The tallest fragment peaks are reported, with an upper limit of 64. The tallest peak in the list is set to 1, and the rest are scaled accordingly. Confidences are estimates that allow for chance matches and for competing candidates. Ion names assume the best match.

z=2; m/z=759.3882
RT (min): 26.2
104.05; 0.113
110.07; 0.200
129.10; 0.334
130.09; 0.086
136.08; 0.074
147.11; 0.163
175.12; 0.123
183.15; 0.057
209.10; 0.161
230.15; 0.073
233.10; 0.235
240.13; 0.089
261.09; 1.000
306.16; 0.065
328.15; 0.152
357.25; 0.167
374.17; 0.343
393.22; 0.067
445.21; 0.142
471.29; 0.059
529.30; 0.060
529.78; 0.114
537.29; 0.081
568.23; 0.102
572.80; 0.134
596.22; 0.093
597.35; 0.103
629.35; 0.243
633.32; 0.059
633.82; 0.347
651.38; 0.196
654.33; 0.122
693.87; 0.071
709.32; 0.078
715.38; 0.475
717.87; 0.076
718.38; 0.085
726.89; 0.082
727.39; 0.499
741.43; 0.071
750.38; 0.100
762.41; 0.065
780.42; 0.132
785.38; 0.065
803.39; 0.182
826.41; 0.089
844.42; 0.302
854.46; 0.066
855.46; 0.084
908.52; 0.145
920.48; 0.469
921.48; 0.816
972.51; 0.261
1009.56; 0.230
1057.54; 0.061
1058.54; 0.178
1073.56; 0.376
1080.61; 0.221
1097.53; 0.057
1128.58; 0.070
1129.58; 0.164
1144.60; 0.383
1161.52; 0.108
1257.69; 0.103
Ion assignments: {"y1+": 147.11, "y3+": 357.25, "y4+": 471.29, "y6+": 715.38, "y7+": 844.42, "y8+": 972.51, "y9+": 1073.56, "y9++": 537.29, "y10+": 1144.60, "y10++": 572.80, "y11+": 1257.69, "y11++": 629.35, "y12++": 693.87, "b2+": 261.09, "b3+": 374.17, "b4+": 445.21, "b7+": 803.39, "b10+": 1161.52, "y1-H2O+": 129.10, "y1-NH3+": 130.09, "y6-CH4SO+": 651.38, "y7-CH4SO+": 780.42, "y7-H2O+": 826.41, "y8-CH4SO+": 908.52, "y9-CH4SO+": 1009.56, "y10-CH4SO+": 1080.61, "y11-CH4SO++": 597.35, "b7-H2O+": 785.38, "b10-CH4SO+": 1097.53, "a2+": 233.10, "parent-CH4SO++": 727.39, "parent-H2O++": 750.38, "TK internal": 230.15, "imm. M": 104.05}
Candidates:
#1 MEIATKEPM[Oxidation]NPIK [secure]
Modifications: oxidation on M9
Formula: C65H112N16O21S2
Theoretical neutral mass: 1516.7629 Da
Mass error: -0.7 ppm
Matched intensity: 63%
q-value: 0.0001
Source protein: Inorganic pyrophosphatase 2, mitochondrial (PPA2, Q9H2U2)
Location: 106-118
Protein's organism: Homo sapiens

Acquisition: Taxonomy: Homo sapiens. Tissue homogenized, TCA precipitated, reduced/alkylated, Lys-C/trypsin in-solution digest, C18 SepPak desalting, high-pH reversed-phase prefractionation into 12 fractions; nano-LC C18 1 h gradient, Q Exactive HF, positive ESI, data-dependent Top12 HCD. Conditions of this sample: material: right atrium biopsy; clinical group: mitral valve regurgitation; fraction: 10. The peptides come from proteins digested with trypsin. The fragments were produced by HCD.